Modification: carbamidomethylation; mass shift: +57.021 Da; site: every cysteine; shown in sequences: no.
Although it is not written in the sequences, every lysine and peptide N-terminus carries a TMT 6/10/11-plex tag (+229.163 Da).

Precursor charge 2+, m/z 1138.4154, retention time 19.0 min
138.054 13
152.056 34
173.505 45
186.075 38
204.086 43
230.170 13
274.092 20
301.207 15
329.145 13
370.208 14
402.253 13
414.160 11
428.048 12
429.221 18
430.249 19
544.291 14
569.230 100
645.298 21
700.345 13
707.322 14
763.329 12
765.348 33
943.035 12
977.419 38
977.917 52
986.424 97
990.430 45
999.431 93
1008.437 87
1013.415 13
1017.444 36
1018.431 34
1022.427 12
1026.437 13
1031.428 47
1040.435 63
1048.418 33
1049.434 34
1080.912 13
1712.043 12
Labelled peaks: 301.207: b1+, 430.249: b2+, 544.291: b3+, 429.221: y4-CH4SO+, 569.230: y10-H3PO4++, 700.345: b5-H3PO4+, 402.253: a2+, 230.170: intact tag
Sequence: AENS(ph)SNEEETSS(ph)EGNM(ox)R
ID confidence: long shot
Other contenders: AENS(ph)SNEEETS(ph)SEGNM(ox)R - long shot; AENSS(ph)NEEETSS(ph)EGNM(ox)R - long shot; AENSS(ph)NEEETS(ph)SEGNM(ox)R - long shot
Localization is not certain.
Observed mass: 2274.816 Da

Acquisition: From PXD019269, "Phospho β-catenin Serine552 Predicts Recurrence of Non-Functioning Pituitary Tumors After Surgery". Organism(s): Homo sapiens. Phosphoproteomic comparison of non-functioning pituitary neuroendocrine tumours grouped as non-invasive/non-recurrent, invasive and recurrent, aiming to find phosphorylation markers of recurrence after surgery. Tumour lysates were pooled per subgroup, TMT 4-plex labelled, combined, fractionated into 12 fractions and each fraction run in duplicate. Recorded for this sample: material: pituitary tumour tissue; clinical group: non-functioning pituitary tumour; extract: TiO2 phosphopeptide enrichment; tmt channels: non-invasive/non-recurrent (126), invasive (127, 129), recurrent (130); fraction: bRPLC fraction 4. Digest: trypsin. Note that the data were acquired on LTQ Orbitrap with HCD fragmentation.